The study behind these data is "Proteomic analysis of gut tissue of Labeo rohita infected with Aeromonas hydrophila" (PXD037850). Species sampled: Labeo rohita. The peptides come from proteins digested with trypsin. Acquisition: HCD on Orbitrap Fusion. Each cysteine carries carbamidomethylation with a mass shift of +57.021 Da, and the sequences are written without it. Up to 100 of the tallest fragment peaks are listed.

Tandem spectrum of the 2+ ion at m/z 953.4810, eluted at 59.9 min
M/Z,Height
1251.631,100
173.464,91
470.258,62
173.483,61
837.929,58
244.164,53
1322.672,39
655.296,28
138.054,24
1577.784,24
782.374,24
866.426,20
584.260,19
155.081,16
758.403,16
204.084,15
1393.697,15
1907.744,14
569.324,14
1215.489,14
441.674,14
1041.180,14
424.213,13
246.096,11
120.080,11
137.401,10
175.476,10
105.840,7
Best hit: SSGPPSAAPVEEVEVPEPK [90%]
Modifications: none | Precursor mass error: +5.6 ppm | Neutral mass: 1904.947 Da | Stretches of unproven order: P5-S6, P9-E14, P16-E17, P18-K19
Annotation: 155.081 internal GP | 244.164 y2 | 424.213 internal PPSAA | 470.258 y4 | 569.324 y5 | 584.260 b7 | 655.296 b8 | 837.929 y16^2 | 866.426 y17^2 | 1251.631 y11 | 1322.672 y12 | 1393.697 y13 | 1577.784 y15